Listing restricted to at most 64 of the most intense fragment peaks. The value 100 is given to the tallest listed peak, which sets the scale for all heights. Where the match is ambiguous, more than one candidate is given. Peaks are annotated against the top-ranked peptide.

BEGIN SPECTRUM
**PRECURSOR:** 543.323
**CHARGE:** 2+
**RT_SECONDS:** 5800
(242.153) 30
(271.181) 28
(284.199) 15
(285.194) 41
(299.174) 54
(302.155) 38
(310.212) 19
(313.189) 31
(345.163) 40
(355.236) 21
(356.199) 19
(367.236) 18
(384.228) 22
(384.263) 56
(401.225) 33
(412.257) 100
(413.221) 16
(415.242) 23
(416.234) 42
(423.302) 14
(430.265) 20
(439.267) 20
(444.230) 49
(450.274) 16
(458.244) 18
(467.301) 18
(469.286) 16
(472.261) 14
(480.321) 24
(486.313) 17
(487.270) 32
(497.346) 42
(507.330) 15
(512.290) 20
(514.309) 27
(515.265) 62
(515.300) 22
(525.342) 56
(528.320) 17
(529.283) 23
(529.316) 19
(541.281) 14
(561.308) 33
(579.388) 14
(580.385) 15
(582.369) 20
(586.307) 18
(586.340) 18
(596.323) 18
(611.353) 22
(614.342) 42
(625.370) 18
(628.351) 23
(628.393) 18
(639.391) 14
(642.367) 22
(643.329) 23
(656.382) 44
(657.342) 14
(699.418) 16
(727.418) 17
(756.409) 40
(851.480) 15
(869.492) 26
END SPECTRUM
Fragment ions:
430.27  y5
561.31  y6
242.15  b3
355.24  b4
412.26  b5
525.34  b6
656.38  b7
869.49  b10
313.19  y4-H2O
507.33  b6-H2O
851.48  b10-H2O
384.26  a5
497.35  a6
284.20  IIG internal
302.16  GLM internal
345.16  MVGG internal
401.23  GLMV internal
415.24  IGLM internal
Top hit: GAIIGLMVGGVV (prob. 99%)
Cleavages seen: 6 of 11
From protein: Amyloid-beta precursor protein (APP, P05067)
Neutral mass: 1084.631 Da
Cleavage: one end was not made by the enzyme
Order not fixed by the main ion series: G1-I3, V8-G10

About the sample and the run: The sample comes from Homo sapiens. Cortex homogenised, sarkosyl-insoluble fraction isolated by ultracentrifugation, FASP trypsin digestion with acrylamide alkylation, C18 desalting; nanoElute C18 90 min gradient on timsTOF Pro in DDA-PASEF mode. Conditions of this sample: material: cerebral cortex; clinical group: Alzheimer disease; extract: sarkosyl-insoluble fraction. Protein digestion was performed with trypsin. Mass spectrometer used: timsTOF Pro.